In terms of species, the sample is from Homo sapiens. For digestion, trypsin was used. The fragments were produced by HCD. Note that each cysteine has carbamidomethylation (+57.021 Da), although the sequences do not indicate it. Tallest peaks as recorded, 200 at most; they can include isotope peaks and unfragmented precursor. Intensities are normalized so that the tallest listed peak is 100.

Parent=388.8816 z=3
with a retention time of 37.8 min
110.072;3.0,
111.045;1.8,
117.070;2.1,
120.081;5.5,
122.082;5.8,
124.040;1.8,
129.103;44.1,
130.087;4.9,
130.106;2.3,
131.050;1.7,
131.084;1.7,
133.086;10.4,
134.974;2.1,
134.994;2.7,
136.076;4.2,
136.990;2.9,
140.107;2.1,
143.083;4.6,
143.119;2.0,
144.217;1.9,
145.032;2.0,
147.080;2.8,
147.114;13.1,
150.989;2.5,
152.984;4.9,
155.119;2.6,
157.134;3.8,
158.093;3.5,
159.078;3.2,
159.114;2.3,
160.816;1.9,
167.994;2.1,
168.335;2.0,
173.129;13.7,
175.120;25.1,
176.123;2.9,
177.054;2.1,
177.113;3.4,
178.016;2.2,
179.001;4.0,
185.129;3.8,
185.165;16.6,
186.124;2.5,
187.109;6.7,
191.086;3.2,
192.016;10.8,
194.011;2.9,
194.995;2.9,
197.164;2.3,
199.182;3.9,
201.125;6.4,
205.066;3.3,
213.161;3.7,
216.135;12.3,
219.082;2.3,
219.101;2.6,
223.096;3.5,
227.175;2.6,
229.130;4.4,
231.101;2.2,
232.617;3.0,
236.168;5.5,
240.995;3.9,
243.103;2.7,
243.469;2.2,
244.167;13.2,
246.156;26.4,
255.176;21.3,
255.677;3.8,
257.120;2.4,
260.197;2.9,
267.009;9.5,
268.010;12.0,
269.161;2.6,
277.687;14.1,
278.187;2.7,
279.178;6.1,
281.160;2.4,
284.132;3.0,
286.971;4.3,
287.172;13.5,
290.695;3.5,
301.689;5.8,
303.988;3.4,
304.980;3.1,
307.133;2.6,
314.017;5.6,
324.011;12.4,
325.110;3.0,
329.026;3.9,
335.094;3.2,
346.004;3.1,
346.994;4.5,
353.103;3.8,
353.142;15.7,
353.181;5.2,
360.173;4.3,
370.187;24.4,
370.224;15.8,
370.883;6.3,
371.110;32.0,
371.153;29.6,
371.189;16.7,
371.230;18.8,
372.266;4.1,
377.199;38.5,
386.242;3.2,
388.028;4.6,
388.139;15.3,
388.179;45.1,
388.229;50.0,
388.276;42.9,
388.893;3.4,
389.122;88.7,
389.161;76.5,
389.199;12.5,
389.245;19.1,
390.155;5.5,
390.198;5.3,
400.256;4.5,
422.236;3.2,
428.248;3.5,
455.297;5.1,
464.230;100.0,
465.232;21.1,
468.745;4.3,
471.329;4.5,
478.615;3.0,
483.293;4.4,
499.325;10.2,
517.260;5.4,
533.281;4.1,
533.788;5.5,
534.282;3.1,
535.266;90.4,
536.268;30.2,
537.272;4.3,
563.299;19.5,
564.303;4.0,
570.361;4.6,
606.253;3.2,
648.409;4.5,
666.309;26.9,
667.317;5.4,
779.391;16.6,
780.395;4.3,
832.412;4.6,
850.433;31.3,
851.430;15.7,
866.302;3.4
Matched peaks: 175.12 (y1); 246.16 (y2); 377.20 (y3); 464.23 (y4); 232.62 (y4²⁺); 535.27 (y5); 666.31 (y6); 779.39 (y7); 850.43 (y8); 533.28 (y10²⁺); 187.11 (b2); 386.24 (b4); 499.33 (b5); 158.09 (y1-NH3); 229.13 (y2-NH3); 360.17 (y3-NH3); 517.26 (y5-H2O); 832.41 (y8-H2O); 159.11 (a2); 471.33 (a5); 269.16 (SKA-H2O internal); 287.17 (SKA internal); 400.26 (SKAL internal); 176.12 (y1+i); 465.23 (y4+i); 536.27 (y5+i); 537.27 (y5+2i); 667.32 (y6+i); 780.40 (y7+i); 851.43 (y8+i)
Ranked matches:
  VSKALMASMAR	0.99
Modified residues: none; Precursor mass error: +6.4 ppm; Share of listed intensity explained: 33%; Bonds covered: 10 of 10; Protein match: Melanoma-associated antigen D2 (MAGED2, Q9UNF1); Protein positions: 205-215; Organism: Homo sapiens